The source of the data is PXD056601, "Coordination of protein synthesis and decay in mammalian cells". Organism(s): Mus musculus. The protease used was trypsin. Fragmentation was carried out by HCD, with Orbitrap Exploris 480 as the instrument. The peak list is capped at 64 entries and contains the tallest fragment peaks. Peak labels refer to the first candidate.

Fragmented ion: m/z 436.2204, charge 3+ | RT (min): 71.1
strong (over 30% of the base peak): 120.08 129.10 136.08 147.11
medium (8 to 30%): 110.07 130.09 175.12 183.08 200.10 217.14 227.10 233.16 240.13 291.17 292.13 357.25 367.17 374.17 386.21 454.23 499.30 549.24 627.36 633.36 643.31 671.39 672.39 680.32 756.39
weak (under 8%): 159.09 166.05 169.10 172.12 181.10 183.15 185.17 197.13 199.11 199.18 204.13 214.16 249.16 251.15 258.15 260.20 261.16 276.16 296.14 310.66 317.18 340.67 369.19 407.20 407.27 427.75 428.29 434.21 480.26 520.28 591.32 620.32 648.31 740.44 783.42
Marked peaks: 147.11: y1+ +K, 204.13: y2+ +G, 291.17: y3+ +S, 454.23: y4+ +Y, 680.32: y6+ +PE, 340.67: y6++, 296.14: b3+ +ASH, 367.17: b4+ +A, 480.26: b5+ +L, 129.10: y1-H2O+, 130.09: y1-NH3+, 374.17: internal FPE, 110.07: Imm-H, 120.08: Imm-F, 136.08: Imm-Y
Putative peptide: ASHALFPEYSGK [near certain]
PTMs: none; Chemical formula: C60H87N15O18; Mass error: +3.1 ppm; Share of listed intensity explained: 44%; Bond coverage: 8 of 11; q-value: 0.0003; Taxon: Mus musculus; Measured neutral mass: 1305.639 Da